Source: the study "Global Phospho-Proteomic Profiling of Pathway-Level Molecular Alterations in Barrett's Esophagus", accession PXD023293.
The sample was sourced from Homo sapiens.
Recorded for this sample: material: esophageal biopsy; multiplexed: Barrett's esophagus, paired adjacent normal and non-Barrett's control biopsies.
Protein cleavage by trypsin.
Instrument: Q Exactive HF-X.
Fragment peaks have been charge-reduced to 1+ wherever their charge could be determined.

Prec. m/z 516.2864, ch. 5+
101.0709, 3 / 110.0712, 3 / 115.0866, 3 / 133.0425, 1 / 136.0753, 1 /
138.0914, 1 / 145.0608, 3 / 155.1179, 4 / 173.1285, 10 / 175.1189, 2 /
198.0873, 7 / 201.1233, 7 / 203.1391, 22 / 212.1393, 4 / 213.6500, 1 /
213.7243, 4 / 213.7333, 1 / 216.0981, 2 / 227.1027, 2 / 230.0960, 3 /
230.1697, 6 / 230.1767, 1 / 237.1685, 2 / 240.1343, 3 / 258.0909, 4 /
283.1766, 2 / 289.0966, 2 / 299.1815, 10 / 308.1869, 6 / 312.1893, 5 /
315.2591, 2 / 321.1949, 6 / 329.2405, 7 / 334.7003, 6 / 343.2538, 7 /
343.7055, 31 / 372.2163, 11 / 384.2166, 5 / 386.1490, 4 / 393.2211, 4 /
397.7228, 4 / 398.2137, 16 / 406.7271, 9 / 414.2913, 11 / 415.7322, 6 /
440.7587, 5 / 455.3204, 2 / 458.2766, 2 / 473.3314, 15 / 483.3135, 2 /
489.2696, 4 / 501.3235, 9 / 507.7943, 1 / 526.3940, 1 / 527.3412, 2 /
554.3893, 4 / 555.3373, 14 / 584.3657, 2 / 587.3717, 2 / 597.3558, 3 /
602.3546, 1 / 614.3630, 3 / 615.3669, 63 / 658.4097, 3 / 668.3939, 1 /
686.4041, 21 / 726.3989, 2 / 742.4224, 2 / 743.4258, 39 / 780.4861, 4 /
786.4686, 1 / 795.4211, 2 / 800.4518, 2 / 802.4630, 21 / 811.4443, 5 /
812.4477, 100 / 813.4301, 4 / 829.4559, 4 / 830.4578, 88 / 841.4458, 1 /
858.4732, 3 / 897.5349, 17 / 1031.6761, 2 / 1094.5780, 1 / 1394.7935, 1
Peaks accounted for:
473.3314,y2+ +PK(+229.16)
237.1685,y2++
858.4732,y5+ +PC(+57.02)Q
329.2405,b1+ +(+229.16)-V
555.3373,b3+ +PE
1394.7935,b8+
455.3204,y2-H2O+
584.3657,y3-NH3+
841.4458,y5-NH3+
527.3412,a3+
101.0709,Q immonium
133.0425,C(cam) immonium
230.1697,cleaved tag
Top candidate: (+229.16)-VPEPC(+57.02)QPK(+229.16)VPEPC(+57.02)QPK(+229.16) 0.90
Matched intensity: 8%
From protein: Cornifin-A (SPRR1A, P35321)
Protein positions: 53-68
Organism: Homo sapiens
Stretches of unproven order: P2-E3, P4-K8, V9-E11, P12-Q14, P15-K16